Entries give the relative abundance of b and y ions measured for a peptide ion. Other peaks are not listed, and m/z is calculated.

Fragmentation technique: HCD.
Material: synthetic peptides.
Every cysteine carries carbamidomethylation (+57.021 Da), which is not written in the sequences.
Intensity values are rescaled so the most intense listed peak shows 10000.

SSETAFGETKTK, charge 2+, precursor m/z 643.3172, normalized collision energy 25
147.113 <1318> (y1)
175.071 <1320> (b2)
248.160 <1536> (y2)
304.114 <1270> (b3)
376.255 <476> (y3)
405.162 <1862> (b4)
476.199 <2358> (b5)
477.303 <1312> (y4)
491.764 <2905> (y9²⁺)
556.285 <5044> (y10²⁺)
599.801 <1836> (y11²⁺)
606.346 <809> (y5)
623.267 <1143> (b6)
663.367 <7505> (y6)
810.436 <10000> (y7)
881.473 <5742> (y8)
982.520 <4927> (y9)
1038.474 <424> (b10)
1111.563 <1022> (y10)
1139.521 <1393> (b11)

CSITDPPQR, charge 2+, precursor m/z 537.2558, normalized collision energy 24
175.119 <246> (y1)
248.070 <2029> (b2)
249.145 <85> (y4²⁺)
361.154 <1354> (b3)
400.230 <337> (y3)
413.725 <264> (y7²⁺)
462.202 <671> (b4)
497.283 <10000> (y4)
577.229 <2235> (b5)
612.310 <1394> (y5)
713.358 <3130> (y6)
826.442 <1971> (y7)
899.393 <82> (b8)
913.474 <374> (y8)

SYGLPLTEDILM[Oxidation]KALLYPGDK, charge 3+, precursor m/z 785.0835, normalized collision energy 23
147.113 <71> (y1)
251.103 <1063> (b2)
308.124 <3208> (b3)
416.214 <451> (y4)
421.208 <2008> (b4)
579.277 <246> (y5)
631.345 <94> (b6)
692.361 <177> (y6)
739.384 <72> (b13²⁺)
774.903 <156> (b14²⁺)
805.445 <214> (y7)
811.429 <81> (y14²⁺)
831.445 <78> (b15²⁺)
861.953 <296> (y15²⁺)
918.495 <191> (y16²⁺)
967.021 <10000> (y17²⁺)
1023.563 <228> (y18²⁺)
1052.074 <2534> (y19²⁺)

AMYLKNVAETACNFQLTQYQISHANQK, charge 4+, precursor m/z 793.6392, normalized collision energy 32
147.113 <6694> (y1)
203.085 <10000> (b2)
275.171 <1594> (y2)
366.148 <4114> (b3)
389.214 <4934> (y3)
460.251 <3945> (y4)
479.232 <2539> (b4)
544.778 <2419> (y9²⁺)
561.287 <1780> (b10²⁺)
597.310 <4001> (y5)
659.331 <3469> (y11²⁺)
684.330 <9478> (y17³⁺)
684.342 <9478> (y6)
715.873 <5610> (y12²⁺)
721.370 <4109> (b6)
779.902 <3901> (y13²⁺)
797.426 <7134> (y7)
820.439 <6196> (b7)
853.436 <5146> (y14²⁺)
891.476 <4309> (b8)
910.458 <6284> (y15²⁺)
925.485 <3215> (y8)
990.473 <5498> (y16²⁺)
990.491 <5498> (y25³⁺)
1020.518 <4038> (b9)
1076.516 <3232> (y18²⁺)
1088.548 <6675> (y9)
1317.655 <5566> (y11)
1430.739 <2617> (y12)

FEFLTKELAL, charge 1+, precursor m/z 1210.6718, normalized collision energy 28
277.118 <1549> (b2)
424.187 <3774> (b3)
537.271 <2020> (b4)
573.361 <1887> (y5)
638.318 <2035> (b5)
674.408 <1740> (y6)
766.413 <1583> (b6)
895.456 <8467> (b7)
1008.540 <10000> (b8)
1079.577 <7070> (b9)

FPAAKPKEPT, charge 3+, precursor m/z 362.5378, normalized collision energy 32
120.066 <2559> (y1)
217.118 <10000> (y2)
245.128 <946> (b2)
316.166 <616> (b3)
346.161 <539> (y3)
350.205 <372> (y6²⁺)
370.726 <276> (b7²⁺)
387.203 <220> (b4)
421.243 <936> (y8²⁺)
469.769 <1290> (y9²⁺)
474.256 <578> (y4)
571.309 <5063> (y5)
699.404 <1184> (y6)
770.441 <714> (y7)
841.478 <1143> (y8)

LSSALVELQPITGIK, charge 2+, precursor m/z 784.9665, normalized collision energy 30
147.113 <1287> (y1)
201.123 <1648> (b2)
260.197 <271> (y2)
288.155 <745> (b3)
317.218 <1237> (y3)
359.193 <5972> (b4)
418.266 <2568> (y4)
472.277 <2756> (b5)
531.350 <171> (y5)
549.332 <207> (y10²⁺)
571.345 <1143> (b6)
628.403 <10000> (y6)
700.388 <1080> (b7)
756.461 <2961> (y7)
813.472 <417> (b8)
869.545 <4768> (y8)
941.530 <382> (b9)
998.588 <9966> (y9)
1097.656 <8477> (y10)
1210.741 <2922> (y11)
1281.778 <629> (y12)
1368.810 <616> (y13)
1455.842 <288> (y14)

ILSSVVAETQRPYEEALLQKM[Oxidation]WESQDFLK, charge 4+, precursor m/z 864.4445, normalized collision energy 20
147.113 <203> (y1)
227.175 <3064> (b2)
314.207 <479> (b3)
401.239 <213> (b4)
500.308 <533> (b5)
728.350 <271> (y11²⁺)
787.415 <239> (b14²⁺)
809.739 <345> (y19³⁺)
841.435 <275> (y13²⁺)
852.425 <800> (y20³⁺)
863.784 <3420> (b22³⁺)
876.953 <247> (y14²⁺)
886.107 <306> (y21³⁺)
929.122 <606> (y22³⁺)
952.801 <1985> (y23³⁺)
985.823 <3804> (y24³⁺)
1018.846 <923> (y25³⁺)
1047.857 <1186> (y26³⁺)
1052.505 <257> (y8)
1076.868 <10000> (y27³⁺)
1114.562 <852> (y28³⁺)

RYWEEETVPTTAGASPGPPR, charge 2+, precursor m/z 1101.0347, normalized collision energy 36
175.119 <1707> (y1)
320.172 <1157> (b2)
369.224 <2147> (y3)
506.265 <4971> (y11²⁺)
523.299 <4109> (y5)
610.331 <914> (y6)
635.294 <2612> (b4)
681.368 <777> (y7)
738.389 <924> (y8)
764.336 <1885> (b5)
809.426 <1375> (y9)
893.379 <1779> (b6)
910.474 <638> (y10)
994.427 <1401> (b7)
1093.495 <10000> (b8)
1108.575 <9370> (y12)
1207.643 <1804> (y13)
1308.691 <2096> (y14)
1437.733 <1578> (y15)
1566.776 <1382> (y16)
1678.771 <2203> (b15)
1832.845 <887> (b17)

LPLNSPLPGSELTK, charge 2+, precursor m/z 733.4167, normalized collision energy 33
147.113 <2075> (y1)
211.144 <8784> (b2)
248.160 <2262> (y2)
324.228 <1587> (b3)
361.245 <1129> (y3)
366.200 <137> (y7²⁺)
438.271 <1704> (b4)
471.269 <363> (y9²⁺)
490.287 <558> (y4)
514.785 <116> (y10²⁺)
525.303 <2312> (b5)
577.319 <678> (y5)
622.356 <919> (b6)
634.341 <522> (y6)
676.875 <3171> (y13²⁺)
731.393 <10000> (y7)
735.440 <1182> (b7)
844.477 <858> (y8)
941.530 <6558> (y9)
1028.562 <2668> (y10)
1105.589 <681> (b11)
1142.605 <2825> (y11)
1218.673 <203> (b12)
1255.689 <1602> (y12)
1352.742 <154> (y13)

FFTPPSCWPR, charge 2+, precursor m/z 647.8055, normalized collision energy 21
272.172 <187> (y2)
295.144 <2239> (b2)
353.160 <28> (y5²⁺)
396.192 <2244> (b3)
401.687 <256> (y6²⁺)
450.213 <10000> (y7²⁺)
458.251 <43> (y3)
493.245 <43> (b4)
500.737 <4490> (y8²⁺)
574.271 <106> (y9²⁺)
618.282 <38> (y4)
705.314 <54> (y5)
802.366 <1042> (y6)
899.419 <4490> (y7)
1000.467 <1652> (y8)
1023.439 <132> (b8)
1147.535 <33> (y9)